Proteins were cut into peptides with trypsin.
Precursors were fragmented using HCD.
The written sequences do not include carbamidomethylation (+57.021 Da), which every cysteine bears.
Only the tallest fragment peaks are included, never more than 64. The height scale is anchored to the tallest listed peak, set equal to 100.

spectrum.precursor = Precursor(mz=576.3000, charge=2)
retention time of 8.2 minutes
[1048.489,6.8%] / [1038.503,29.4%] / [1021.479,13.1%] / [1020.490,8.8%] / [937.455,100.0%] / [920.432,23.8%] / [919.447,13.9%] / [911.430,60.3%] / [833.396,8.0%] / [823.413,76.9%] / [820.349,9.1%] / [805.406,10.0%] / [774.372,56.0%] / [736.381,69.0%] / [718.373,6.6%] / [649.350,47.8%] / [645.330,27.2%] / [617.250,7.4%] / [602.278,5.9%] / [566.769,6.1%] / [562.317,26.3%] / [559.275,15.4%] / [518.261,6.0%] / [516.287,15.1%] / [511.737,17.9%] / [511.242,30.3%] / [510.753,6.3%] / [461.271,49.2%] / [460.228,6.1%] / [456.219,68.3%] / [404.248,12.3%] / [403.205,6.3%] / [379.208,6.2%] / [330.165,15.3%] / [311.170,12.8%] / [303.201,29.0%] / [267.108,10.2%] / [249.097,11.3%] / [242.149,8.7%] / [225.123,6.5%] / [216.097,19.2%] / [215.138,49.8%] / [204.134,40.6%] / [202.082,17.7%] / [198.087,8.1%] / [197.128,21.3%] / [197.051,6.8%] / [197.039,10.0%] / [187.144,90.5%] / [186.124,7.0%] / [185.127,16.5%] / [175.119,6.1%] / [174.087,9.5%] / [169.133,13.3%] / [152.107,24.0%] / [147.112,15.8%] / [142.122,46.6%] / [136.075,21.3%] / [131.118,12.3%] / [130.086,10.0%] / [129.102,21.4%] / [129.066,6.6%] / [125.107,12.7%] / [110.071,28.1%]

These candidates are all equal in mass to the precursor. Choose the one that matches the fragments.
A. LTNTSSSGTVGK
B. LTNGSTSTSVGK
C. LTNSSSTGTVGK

Candidate C. Matched b and y fragment ions: 9 for A, 7 for B and 12 for C.

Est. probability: 0.99
Identified fragments: 147.112 -> y(1), 204.134 -> y(2), 303.201 -> y(3), 404.248 -> y(4), 461.271 -> y(5), 562.317 -> y(6), 649.350 -> y(7), 736.381 -> y(8), 823.413 -> y(9), 937.455 -> y(10), 1038.503 -> y(11), 215.138 -> b(2), 129.102 -> y(1)-H2O, 130.086 -> y(1)-NH3, 186.124 -> y(2)-H2O, 718.373 -> y(8)-H2O, 805.406 -> y(9)-H2O, 403.205 -> y(9)-H2O(2+), 919.447 -> y(10)-H2O, 920.432 -> y(10)-NH3, 460.228 -> y(10)-H2O(2+), 1020.490 -> y(11)-H2O, 1021.479 -> y(11)-NH3, 510.753 -> y(11)-H2O(2+), 511.242 -> y(11)-NH3(2+), 197.128 -> b(2)-H2O, 311.170 -> b(3)-H2O, 187.144 -> a(2), 174.087 -> int. NS-CO, 198.087 -> int. TN-H2O, 202.082 -> int. NS, 216.097 -> int. TN